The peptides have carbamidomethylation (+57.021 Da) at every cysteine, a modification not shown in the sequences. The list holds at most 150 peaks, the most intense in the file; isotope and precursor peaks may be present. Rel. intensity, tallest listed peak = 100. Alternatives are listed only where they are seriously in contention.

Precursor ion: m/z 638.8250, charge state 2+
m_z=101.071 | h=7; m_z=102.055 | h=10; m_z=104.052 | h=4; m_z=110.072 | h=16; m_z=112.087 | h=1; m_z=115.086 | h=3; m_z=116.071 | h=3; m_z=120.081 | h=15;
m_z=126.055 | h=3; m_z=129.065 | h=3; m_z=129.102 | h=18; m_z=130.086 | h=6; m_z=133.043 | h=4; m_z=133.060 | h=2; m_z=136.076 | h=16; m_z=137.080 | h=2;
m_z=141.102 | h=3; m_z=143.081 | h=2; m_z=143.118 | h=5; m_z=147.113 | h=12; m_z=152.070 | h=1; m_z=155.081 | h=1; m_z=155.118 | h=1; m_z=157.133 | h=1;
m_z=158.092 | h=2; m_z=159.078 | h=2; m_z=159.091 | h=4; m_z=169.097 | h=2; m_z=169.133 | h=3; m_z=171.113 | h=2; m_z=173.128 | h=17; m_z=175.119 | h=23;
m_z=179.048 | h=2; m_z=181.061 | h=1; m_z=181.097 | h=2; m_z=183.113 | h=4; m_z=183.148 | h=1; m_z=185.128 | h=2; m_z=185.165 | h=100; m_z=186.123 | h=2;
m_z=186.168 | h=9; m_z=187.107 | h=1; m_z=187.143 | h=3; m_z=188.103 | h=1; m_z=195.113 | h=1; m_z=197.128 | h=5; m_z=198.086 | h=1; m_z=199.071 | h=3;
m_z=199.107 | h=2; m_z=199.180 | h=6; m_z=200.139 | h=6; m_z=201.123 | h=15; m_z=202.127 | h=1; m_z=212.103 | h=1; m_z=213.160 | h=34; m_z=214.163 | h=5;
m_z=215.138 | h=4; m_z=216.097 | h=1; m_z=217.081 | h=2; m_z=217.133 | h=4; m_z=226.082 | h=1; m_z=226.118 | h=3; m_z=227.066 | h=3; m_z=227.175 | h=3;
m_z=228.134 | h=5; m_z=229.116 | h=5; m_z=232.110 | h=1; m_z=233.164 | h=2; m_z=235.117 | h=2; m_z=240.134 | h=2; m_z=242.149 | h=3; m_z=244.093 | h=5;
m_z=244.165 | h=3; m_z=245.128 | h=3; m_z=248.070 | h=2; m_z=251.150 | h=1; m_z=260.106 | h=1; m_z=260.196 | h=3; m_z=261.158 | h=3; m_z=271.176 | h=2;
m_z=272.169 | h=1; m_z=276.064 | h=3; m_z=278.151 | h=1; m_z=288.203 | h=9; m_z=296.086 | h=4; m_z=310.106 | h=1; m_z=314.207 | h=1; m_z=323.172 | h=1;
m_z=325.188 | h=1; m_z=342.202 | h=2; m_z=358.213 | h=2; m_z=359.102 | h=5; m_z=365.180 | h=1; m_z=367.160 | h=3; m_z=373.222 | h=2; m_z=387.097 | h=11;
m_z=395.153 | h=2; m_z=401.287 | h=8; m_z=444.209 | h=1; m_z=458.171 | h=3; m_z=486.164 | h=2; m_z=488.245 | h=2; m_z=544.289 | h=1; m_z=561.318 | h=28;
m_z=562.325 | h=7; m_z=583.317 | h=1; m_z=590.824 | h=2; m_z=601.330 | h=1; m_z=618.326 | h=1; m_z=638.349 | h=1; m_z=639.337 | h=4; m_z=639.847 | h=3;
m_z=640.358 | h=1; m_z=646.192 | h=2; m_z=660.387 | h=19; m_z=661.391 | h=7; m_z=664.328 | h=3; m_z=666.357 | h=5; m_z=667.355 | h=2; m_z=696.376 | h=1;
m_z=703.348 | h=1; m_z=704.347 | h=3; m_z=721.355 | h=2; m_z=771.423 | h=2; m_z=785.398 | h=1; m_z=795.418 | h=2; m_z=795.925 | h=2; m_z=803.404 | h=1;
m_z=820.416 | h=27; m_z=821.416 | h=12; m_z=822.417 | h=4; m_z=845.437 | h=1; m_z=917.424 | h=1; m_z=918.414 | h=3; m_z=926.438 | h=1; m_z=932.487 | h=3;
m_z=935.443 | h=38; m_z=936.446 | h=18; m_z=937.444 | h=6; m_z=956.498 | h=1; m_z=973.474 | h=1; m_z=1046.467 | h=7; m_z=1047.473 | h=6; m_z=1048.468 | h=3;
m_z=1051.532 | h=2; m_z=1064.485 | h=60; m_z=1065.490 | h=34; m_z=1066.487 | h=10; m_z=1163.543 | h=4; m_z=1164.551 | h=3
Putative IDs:
1. LVEN[Deamidated]CVCLLR - 99%
Molecular formula: C53H93N15O17S2 | Matched intensity: 61% | Bonds covered: 9 of 9 | Source protein: Catenin delta-1 (CTNND1, O60716) | Neutral mass: 1275.635 Da
Labelled peaks: 175.119 y1 | 288.203 y2 | 401.287 y3 | 561.318 y4 | 660.387 y5 | 820.416 y6 | 935.443 y7 | 1064.485 y8 | 1163.543 y9 | 213.160 b2 | 342.202 b3 | 158.092 y1-NH3 | 271.176 y2-NH3 | 544.289 y4-NH3 | 918.414 y7-NH3 | 1046.467 y8-H2O | 185.165 a2 | 314.207 a3 | 199.180 LL-CO internal | 201.123 VE-CO internal | 227.175 LL internal | 229.116 VE internal | 232.110 CV-CO internal | 248.070 N[Deamidated]C-CO internal | 260.106 CV internal | 276.064 N[Deamidated]C internal | 102.055 immonium E | 112.087 immonium R-NH3 | 133.043 immonium C(cam) | 186.168 a2 isotope | 202.127 VE-CO internal isotope | 214.163 b2 isotope | 562.325 y4 isotope | 661.391 y5 isotope | 821.416 y6 isotope | 822.417 y6 2nd isotope | 936.446 y7 isotope | 937.444 y7 2nd isotope | 1047.473 y8-H2O isotope | 1048.468 y8-H2O 2nd isotope | 1065.490 y8 isotope | 1066.487 y8 2nd isotope | 1164.551 y9 isotope

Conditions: In terms of species, the sample is from Homo sapiens. Conditions of this sample: run type: fraction series; strain: HCCLM3; material: cells; health: hepatocellular carcinoma; method: Q Exactive, data-dependent LC-MS/MS. The fragmentation method was HCD.